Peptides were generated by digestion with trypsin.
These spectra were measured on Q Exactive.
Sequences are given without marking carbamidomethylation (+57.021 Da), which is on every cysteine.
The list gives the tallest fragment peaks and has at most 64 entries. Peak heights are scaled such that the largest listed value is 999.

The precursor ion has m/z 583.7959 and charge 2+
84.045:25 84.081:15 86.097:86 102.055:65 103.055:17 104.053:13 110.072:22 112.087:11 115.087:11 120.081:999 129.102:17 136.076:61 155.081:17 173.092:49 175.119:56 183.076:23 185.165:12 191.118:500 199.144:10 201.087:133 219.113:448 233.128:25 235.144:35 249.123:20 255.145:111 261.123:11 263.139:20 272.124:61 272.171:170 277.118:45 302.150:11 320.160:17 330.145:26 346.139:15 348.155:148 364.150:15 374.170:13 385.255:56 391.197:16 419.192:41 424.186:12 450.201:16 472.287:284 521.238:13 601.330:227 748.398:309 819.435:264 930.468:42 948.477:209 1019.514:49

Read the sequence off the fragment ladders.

The uncharged mass of the precursor at m/z 583.7959 (2+) is 1165.577 Da.

Start at 19.018 (water plus a proton) and follow the y series from the C-terminus:
y1 175.119: +156.101 = R
y2 272.171: +97.052 = P
y3 385.255: +113.084 = L/I
y4 472.287: +87.032 = S
y5 601.330: +129.043 = E
y6 748.398: +147.068 = F
y7 819.435: +71.037 = A
y8 948.477: +129.042 = E
y9 1019.514: +71.037 = A
Difference between MH+ and the last y ion: 147.07 = F

b ladder (N-terminus first), start = proton (1.007):
b2 219.113: +218.106 = a gap (could be A + F, in either order)
b3 348.155: +129.042 = E
b4 419.192: +71.037 = A

The spectrum matches FAEAFESLPR, whose calculated mass is 1165.577 Da. The masses do not tell L from I, so that choice is not read from the ladders.

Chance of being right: 0.99
What each peak is: 175.12 -> y1; 272.17 -> y2; 385.26 -> y3; 472.29 -> y4; 601.33 -> y5; 748.40 -> y6; 819.44 -> y7; 948.48 -> y8; 1019.51 -> y9; 219.11 -> b2; 348.16 -> b3; 419.19 -> b4; 255.15 -> y2-NH3; 930.47 -> y8-H2O; 330.15 -> b3-H2O; 191.12 -> a2; 320.16 -> a3; 391.20 -> a4; 173.09 -> internal AE-CO; 183.08 -> internal AE-H2O; 201.09 -> internal AE; 249.12 -> internal FE-CO; 272.12 -> internal AEA; 277.12 -> internal FE; 346.14 -> internal FES-H2O; 364.15 -> internal FES; 84.05 -> E-H2O immonium; 86.10 -> L/I immonium; 102.06 -> E immonium; 112.09 -> R-NH3 immonium; 120.08 -> F immonium